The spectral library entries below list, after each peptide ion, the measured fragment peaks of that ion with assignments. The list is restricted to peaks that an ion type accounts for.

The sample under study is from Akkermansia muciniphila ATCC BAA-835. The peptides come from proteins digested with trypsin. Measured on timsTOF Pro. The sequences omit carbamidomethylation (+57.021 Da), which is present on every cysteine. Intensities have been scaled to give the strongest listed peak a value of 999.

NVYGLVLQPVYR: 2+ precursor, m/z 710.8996
338.177 57 y(2)
377.187 51 b(3)
433.244 84 int. VYGL
434.202 105 b(4)
494.302 51 y(8) 2+
519.289 285 a(5)
522.811 59 y(9) 2+
530.257 49 b(5)-NH3
534.300 894 y(4)
547.287 437 b(5)
618.355 485 a(6)
629.325 94 b(6)-NH3
646.357 302 b(6)
662.357 797 y(5)
731.439 98 a(7)
759.436 103 b(7)
775.441 999 y(6)
874.512 881 y(7)
987.609 132 y(8)
1044.615 530 y(9)
1207.684 627 y(10)
1420.785 411 prec
Reliability: 99%

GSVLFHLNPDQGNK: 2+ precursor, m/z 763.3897
318.180 15 y(3)
357.214 25 b(4)
446.235 24 y(4)
585.293 33 y(10) 2+
613.340 12 a(6)
641.286 15 y(6)-NH3
641.339 21 b(6)
641.827 14 y(11) 2+
658.310 64 y(6)
754.423 52 b(7)
772.362 37 y(7)
868.458 45 b(8)
885.440 30 y(8)
1022.502 82 y(9)
1282.663 34 y(11)
1381.719 19 y(12)
1525.771 999 prec
Reliability: 99%

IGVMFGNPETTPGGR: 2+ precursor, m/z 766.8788
270.181 55 b(3)
279.116 14 int. MF
288.139 10 int. GVM
369.186 10 y(4)-NH3
386.213 139 y(4)
401.219 48 b(4)
435.204 38 int. GVMF
450.177 24 int. MFGN
487.261 65 y(5)
520.293 49 a(5)
548.288 52 b(5)
566.770 25 y(11) 2+
571.285 17 y(6)-NH3
577.311 16 a(6)
588.308 52 y(6)
605.309 46 b(6)
691.358 18 a(7)
702.326 80 b(7)-NH3
717.350 27 y(7)
719.352 106 b(7)
796.389 16 y(8)-H2O
814.402 462 y(8)
928.444 67 y(9)
945.445 11 b(9)
985.467 159 y(10)
1046.492 11 b(10)
1132.533 86 y(11)
1147.541 12 b(11)
1263.575 129 y(12)
1362.643 28 y(13)
1419.661 30 y(14)
1532.748 999 prec
Reliability: 99%

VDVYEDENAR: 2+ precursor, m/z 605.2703
314.171 139 b(3)
489.240 216 y(4)
715.299 119 y(6)-H2O
733.309 924 y(6)
896.372 999 y(7)
995.439 402 y(8)
1110.468 194 y(9)
Reliability: 99%

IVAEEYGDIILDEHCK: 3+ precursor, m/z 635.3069
213.160 44 b(2)
284.194 23 b(3)
307.142 70 y(2)
330.127 115 int. AEE
413.236 19 b(4)
429.197 71 int. VAEE
444.199 51 y(3)
449.210 26 y(7)-NH3 2+
457.719 26 y(7) 2+
465.156 55 int. EYGD
493.193 92 int. AEEY
524.271 26 b(5)-H2O
542.280 86 b(5)
573.239 70 y(4)
600.291 54 y(10) 2+
673.315 52 y(11)-NH3 2+
688.268 365 y(5)
783.347 31 y(6)-H2O
801.351 402 y(6)
801.864 20 y(13)-H2O 2+
837.376 39 y(14)-H2O 2+
877.392 111 b(8)
914.439 203 y(7)
990.480 22 b(9)
1027.504 40 y(8)
1142.545 28 y(9)
1199.565 86 y(10)
1200.567 126 y(10) 13C
1362.631 151 y(11)
1474.662 69 y(12)-NH3
1491.674 287 y(12)
1620.710 200 y(13)
1674.748 31 y(14)-NH3
1691.752 999 y(14)
1790.817 305 y(15)
Reliability: 98%